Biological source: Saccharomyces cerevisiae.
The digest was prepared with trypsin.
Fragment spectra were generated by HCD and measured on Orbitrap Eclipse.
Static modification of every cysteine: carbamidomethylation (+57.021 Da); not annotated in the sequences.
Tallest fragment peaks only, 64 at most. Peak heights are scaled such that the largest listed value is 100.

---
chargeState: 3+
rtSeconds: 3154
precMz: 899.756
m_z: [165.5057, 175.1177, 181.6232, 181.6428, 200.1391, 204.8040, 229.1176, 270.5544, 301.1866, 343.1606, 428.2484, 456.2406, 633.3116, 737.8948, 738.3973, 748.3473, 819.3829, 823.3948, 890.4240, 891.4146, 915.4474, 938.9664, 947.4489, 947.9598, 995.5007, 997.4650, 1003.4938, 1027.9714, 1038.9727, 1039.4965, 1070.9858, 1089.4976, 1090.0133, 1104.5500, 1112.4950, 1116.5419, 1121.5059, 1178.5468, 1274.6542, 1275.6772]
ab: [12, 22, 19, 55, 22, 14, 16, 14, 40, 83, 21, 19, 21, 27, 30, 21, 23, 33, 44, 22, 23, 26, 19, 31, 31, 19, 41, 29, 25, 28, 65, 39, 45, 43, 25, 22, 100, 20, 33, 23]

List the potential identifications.
#1 LDNLTSCFTSM(+15.99)HGLTLAADTEIDR (confidence 0.99)

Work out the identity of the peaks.
y1 (175.1177) | y5 (633.3116) | y6 (748.3473) | y7 (819.3829) | y8 (890.4240) | y9 (1003.4938) | y10 (1104.5500) | y12 (1274.6542) | y15²⁺ (823.3948) | y17²⁺ (947.4489) | y19²⁺ (1070.9858) | y20²⁺ (1121.5059) | b2 (229.1176) | b3 (343.1606) | b4 (456.2406) | y17-CH4SO²⁺ (915.4474) | y20-H2O²⁺ (1112.4950) | a4 (428.2484)